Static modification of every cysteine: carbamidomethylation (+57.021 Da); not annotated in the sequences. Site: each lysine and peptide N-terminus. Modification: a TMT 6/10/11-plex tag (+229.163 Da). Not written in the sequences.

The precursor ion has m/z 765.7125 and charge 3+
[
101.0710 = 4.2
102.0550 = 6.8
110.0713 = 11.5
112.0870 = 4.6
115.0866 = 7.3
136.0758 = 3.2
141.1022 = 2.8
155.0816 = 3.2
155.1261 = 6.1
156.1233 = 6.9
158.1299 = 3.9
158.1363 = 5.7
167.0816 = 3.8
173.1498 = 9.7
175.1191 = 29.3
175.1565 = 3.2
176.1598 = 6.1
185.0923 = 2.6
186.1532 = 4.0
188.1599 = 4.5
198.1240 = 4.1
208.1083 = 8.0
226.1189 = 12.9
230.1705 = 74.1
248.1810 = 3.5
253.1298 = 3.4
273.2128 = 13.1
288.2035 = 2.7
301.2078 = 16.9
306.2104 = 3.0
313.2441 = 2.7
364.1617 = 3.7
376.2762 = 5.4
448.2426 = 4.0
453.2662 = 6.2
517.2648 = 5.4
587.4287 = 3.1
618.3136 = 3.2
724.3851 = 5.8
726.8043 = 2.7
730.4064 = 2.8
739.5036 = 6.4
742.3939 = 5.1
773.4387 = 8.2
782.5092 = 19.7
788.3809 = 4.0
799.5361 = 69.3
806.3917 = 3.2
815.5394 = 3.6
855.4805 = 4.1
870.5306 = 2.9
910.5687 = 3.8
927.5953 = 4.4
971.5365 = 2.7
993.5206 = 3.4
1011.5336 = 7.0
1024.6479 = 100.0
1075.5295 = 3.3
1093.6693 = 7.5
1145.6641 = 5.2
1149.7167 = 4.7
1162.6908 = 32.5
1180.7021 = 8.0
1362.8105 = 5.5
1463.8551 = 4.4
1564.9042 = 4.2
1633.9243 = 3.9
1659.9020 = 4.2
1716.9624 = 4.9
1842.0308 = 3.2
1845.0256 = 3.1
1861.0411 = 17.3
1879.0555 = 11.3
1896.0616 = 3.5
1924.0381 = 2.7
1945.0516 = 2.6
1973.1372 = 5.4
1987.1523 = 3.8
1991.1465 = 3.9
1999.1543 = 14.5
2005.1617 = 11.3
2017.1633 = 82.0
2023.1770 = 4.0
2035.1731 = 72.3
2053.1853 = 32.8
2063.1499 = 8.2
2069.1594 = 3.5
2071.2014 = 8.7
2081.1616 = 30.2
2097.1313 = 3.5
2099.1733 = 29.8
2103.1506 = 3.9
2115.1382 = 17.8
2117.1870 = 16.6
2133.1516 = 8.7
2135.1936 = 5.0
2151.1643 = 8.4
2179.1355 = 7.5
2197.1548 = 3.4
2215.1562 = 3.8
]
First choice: AM[+15.9949]S[+79.9663]TTSISS[+79.9663]PQPGKLR [0.60]; or AM[+15.9949]ST[+79.9663]TSISS[+79.9663]PQPGKLR [0.10]; or AM[+15.9949]STT[+79.9663]SISS[+79.9663]PQPGKLR [0.10]; or AM[+15.9949]STTS[+79.9663]ISS[+79.9663]PQPGKLR [0.10]
Source protein: Drebrin-like protein (DBNL, Q9UJU6)
Location: 267-282
Taxon: Homo sapiens
Measured neutral mass: 2294.116 Da
Peak assignments for the first candidate: y1 = 175.12, y2 = 288.20, y5 = 799.54, y6 = 927.60, y7 = 1024.65, b1 = 301.21, b2 = 448.24, y5-NH3 = 782.51, y6-NH3 = 910.57, y8-H3PO4 = 1093.67, y9-H3PO4 = 1180.70, b3-H3PO4 = 517.26, b4-H3PO4 = 618.31, b6-H3PO4 = 806.39, a1 = 273.21, immonium Q = 101.07, immonium R-NH3 = 112.09, intact tag = 230.17

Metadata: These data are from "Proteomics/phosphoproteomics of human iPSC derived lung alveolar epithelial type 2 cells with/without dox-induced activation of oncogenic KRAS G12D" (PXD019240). Organism(s): Homo sapiens. Conditions of this sample: strain: iPSC line with NKX2-1 GFP and SFTPC tdTomato reporters; material: iPSC-derived alveolar epithelial type 2 cells; genotype: doxycycline-inducible KRAS G12D in AAVS1; extract: phosphopeptide enrichment; tmt mix: doxycycline vs vehicle. Cleavage enzyme: trypsin. The measurements were made on Q Exactive HF-X. Fragments with a clear isotope pattern were recalculated as singly charged ions.